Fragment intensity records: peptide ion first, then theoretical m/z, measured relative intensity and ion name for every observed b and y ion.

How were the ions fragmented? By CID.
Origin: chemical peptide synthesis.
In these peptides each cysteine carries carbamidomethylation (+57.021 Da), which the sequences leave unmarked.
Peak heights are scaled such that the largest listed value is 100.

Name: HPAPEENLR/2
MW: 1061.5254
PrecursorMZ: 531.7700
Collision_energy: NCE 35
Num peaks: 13
235.119 58 b2
288.203 27 y2
306.156 6 b3
379.196 29 y6++
402.246 3 y3
403.209 7 b4
414.714 4 y7++
463.241 100 y8++
661.294 1 b6
757.384 48 y6
828.421 61 y7
888.421 2 b8
925.474 16 y8

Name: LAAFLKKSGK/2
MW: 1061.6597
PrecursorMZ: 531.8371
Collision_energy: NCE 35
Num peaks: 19
185.128 20 b2
256.166 20 b3
291.166 20 y3
403.234 20 b4
404.258 20 y7++
419.261 25 y4
430.274 65 b8++
439.777 100 y8++
458.784 30 b9++
475.295 60 y9++
516.318 30 b5
547.356 50 y5
644.413 5 b6
660.440 50 y6
772.508 20 b7
807.509 30 y7
859.540 5 b8
878.546 40 y8
916.561 20 b9

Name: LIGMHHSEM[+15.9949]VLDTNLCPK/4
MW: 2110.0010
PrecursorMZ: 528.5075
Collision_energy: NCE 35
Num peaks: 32
227.175 8 b2
244.166 8 y2
259.144 4 y4++
316.165 8 y5++
366.689 14 y6++
384.516 4 b10+++
404.196 31 y3
415.237 14 b4
422.211 31 b11+++
424.203 6 y7++
453.219 4 b8++
460.553 22 b12+++
480.745 2 y8++
494.236 45 b13+++
517.280 49 y4
569.945 18 b15+++
576.270 67 b10++
603.797 2 y10++
623.288 100 b16+++
628.952 39 y16+++
631.323 16 y5
632.812 20 b11++
666.646 4 y17+++
690.326 41 b12++
732.371 12 y6
740.850 8 b13++
780.363 2 y13++
797.871 27 b14++
847.398 10 y7
848.893 4 y14++
854.413 4 b15++
942.924 4 y16++